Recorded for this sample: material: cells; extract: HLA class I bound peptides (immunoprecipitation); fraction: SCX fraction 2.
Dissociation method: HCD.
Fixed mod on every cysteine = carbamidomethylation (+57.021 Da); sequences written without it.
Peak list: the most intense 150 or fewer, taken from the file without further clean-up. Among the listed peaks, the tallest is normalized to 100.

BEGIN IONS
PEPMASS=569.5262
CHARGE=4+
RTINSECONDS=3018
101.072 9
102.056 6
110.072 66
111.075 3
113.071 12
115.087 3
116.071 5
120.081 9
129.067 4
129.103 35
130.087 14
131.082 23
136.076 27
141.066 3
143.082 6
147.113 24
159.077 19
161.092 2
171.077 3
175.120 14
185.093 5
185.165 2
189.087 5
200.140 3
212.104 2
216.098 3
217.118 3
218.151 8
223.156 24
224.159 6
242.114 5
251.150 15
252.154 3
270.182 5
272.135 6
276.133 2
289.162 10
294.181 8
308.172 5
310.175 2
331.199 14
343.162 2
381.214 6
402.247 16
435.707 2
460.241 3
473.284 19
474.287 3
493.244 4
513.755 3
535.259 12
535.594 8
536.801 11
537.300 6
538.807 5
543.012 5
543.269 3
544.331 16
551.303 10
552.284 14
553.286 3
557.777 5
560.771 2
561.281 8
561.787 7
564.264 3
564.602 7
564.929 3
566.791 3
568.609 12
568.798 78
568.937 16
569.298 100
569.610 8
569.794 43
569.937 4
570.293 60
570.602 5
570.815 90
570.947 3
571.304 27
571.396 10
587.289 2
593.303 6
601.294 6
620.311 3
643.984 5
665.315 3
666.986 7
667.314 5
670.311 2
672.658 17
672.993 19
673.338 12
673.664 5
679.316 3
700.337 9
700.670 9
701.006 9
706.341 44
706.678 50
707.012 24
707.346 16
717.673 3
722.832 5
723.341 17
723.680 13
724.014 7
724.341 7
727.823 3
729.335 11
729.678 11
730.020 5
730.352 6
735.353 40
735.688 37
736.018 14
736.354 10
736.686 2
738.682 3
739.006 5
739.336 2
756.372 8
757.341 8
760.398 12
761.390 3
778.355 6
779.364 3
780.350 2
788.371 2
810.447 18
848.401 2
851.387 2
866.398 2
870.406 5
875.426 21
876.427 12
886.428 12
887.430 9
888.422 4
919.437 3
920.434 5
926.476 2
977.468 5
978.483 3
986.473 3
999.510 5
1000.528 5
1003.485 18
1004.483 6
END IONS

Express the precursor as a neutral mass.
The neutral mass is 2274.076 Da, from (m/z − 1.00728) × 4.

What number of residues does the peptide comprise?
The peptide has 20 residues.

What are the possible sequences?
ASTSQVRQNYHQDSEAAINR (very strong, 99%)

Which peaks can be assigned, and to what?
175.120,y1
289.162,y2
402.247,y3
473.284,y4
760.398,y7
875.426,y8
1003.485,y9
672.658,y17 3+
706.341,y18 3+
735.353,y19 3+
159.077,b2
866.398,b15 2+
272.135,y2-NH3
493.244,y9-H2O 2+
141.066,b2-H2O
242.114,b3-H2O
131.082,a2
115.087,internal AA-CO
143.082,internal AA
161.092,internal ST-CO
171.077,internal ST-H2O
189.087,internal ST
216.098,internal SQ
101.072,Q immonium
102.056,E immonium
110.072,H immonium
136.076,Y immonium
111.075,H immonium isotope
474.287,y4 isotope
672.993,y17 3+ isotope
706.678,y18 3+ isotope
707.012,y18 3+ 2nd isotope
707.346,y18 3+ 3rd isotope
735.688,y19 3+ isotope
736.018,y19 3+ 2nd isotope
736.354,y19 3+ 3rd isotope
876.427,y8 isotope
1004.483,y9 isotope
Likely co-fragmented peptide: HINEVYYAK [z=2] - y1 147.113, y2 218.151, b2 251.150, y3 381.214, b5 593.303, b6 756.372, y7 886.428, b7 919.437